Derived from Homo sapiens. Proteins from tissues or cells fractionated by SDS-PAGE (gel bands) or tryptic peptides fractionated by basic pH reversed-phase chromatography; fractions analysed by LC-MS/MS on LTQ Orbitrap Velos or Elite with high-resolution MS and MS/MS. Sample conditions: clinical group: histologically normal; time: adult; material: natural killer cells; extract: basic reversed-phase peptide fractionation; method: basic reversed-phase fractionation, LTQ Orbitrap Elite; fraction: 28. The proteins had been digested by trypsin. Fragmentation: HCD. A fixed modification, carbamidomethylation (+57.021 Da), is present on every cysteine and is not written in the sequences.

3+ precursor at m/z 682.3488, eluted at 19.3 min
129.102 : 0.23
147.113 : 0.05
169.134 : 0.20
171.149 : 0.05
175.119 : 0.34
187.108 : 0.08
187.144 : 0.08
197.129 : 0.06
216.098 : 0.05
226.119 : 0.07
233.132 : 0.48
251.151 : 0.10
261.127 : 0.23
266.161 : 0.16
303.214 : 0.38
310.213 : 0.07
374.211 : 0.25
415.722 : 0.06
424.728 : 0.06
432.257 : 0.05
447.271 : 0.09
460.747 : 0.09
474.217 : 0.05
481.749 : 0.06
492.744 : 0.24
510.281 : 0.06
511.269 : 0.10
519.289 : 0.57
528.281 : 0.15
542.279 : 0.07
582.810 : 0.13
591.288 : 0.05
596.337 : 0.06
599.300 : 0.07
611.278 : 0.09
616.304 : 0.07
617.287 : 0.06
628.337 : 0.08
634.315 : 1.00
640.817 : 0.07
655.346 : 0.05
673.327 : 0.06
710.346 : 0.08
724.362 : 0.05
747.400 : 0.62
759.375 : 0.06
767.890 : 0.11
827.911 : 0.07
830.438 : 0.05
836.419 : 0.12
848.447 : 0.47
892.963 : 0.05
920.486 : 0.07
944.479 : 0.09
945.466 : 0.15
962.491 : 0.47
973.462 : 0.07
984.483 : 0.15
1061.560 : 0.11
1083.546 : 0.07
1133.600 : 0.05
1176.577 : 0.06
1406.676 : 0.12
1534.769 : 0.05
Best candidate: M(ox)LIHKTEDVNTLDSEKR
Chance of being right: 0.99
Modifications: oxidation on M1 | Formula: C85H145N25O31S | Error: -0.7 ppm | Share of listed intensity explained: 81% | Taxon: Homo sapiens
Peak labels:
129.102 : 0.23 unknown
147.113 : 0.05 unknown
169.134 : 0.20 unknown
171.149 : 0.05 unknown
175.119 : 0.34 y1
187.108 : 0.08 unknown
187.144 : 0.08 unknown
197.129 : 0.06 b2-CH4SO
216.098 : 0.05 int NT
226.119 : 0.07 unknown
233.132 : 0.48 a2
251.151 : 0.10 int IH
261.127 : 0.23 b2
266.161 : 0.16 int HK
303.214 : 0.38 y2
310.213 : 0.07 b3-CH4SO
374.211 : 0.25 b3
415.722 : 0.06 y7-H2O++
424.728 : 0.06 y7++
432.257 : 0.05 y3
447.271 : 0.09 b4-CH4SO
460.747 : 0.09 unknown
474.217 : 0.05 int KTED
481.749 : 0.06 y8++
492.744 : 0.24 b8++
510.281 : 0.06 unknown
511.269 : 0.10 b4
519.289 : 0.57 y4
528.281 : 0.15 unknown
542.279 : 0.07 b9++
582.810 : 0.13 unknown
591.288 : 0.05 unknown
596.337 : 0.06 unknown
599.300 : 0.07 b10++
611.278 : 0.09 unknown
616.304 : 0.07 y5-H2O
617.287 : 0.06 y5-NH3
628.337 : 0.08 unknown
634.315 : 1.00 y5
640.817 : 0.07 b11-H2O++
655.346 : 0.05 unknown
673.327 : 0.06 unknown
710.346 : 0.08 unknown
724.362 : 0.05 unknown
747.400 : 0.62 y6
759.375 : 0.06 y13-NH3++
767.890 : 0.11 y13++
827.911 : 0.07 y14-NH3++
830.438 : 0.05 y7-H2O
836.419 : 0.12 y14++
848.447 : 0.47 y7
892.963 : 0.05 y15++
920.486 : 0.07 b8-CH4SO
944.479 : 0.09 y8-H2O
945.466 : 0.15 y8-NH3
962.491 : 0.47 y8
973.462 : 0.07 unknown
984.483 : 0.15 b8
1061.560 : 0.11 y9
1083.546 : 0.07 b9
1133.600 : 0.05 b10-CH4SO
1176.577 : 0.06 y10
1406.676 : 0.12 y12
1534.769 : 0.05 y13